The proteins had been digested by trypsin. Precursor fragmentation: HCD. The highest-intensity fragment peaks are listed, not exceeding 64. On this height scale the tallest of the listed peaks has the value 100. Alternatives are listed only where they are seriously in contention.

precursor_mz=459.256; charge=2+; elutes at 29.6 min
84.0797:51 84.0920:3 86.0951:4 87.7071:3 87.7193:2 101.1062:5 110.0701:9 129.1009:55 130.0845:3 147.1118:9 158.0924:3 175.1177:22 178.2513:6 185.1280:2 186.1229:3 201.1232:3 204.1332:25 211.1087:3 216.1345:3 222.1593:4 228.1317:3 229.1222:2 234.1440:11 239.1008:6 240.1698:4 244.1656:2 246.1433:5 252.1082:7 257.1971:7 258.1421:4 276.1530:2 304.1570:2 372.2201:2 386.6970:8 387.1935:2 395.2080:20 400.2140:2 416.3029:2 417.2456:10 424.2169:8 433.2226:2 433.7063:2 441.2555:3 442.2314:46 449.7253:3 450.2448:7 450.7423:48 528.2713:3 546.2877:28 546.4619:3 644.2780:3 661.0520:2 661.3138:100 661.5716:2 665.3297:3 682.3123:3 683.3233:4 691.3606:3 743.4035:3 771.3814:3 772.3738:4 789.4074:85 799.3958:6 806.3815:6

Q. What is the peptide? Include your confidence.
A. KKDELER, probability 99%

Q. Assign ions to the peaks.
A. 661.3138 y5, 789.4074 y6, 84.0797 imm. K-NH3, 450.7423 precursor-NH3²⁺, 546.2877 y4, 175.1177 y1, 395.2080 y6²⁺, 417.2456 y3, 386.6970 y6-NH3²⁺, 450.2448 precursor-H2O²⁺, 257.1971 b2, 101.1062 a1, 86.0951 imm. L/I, 240.1698 b2-NH3, 772.3738 y6-NH3, 528.2713 y4-H2O, 158.0924 y1-NH3, 372.2201 b3, 304.1570 y2, 400.2140 y3-NH3

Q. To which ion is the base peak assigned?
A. m/z 661.3138 is y5: the last 5 residues (DELER), charge 1+.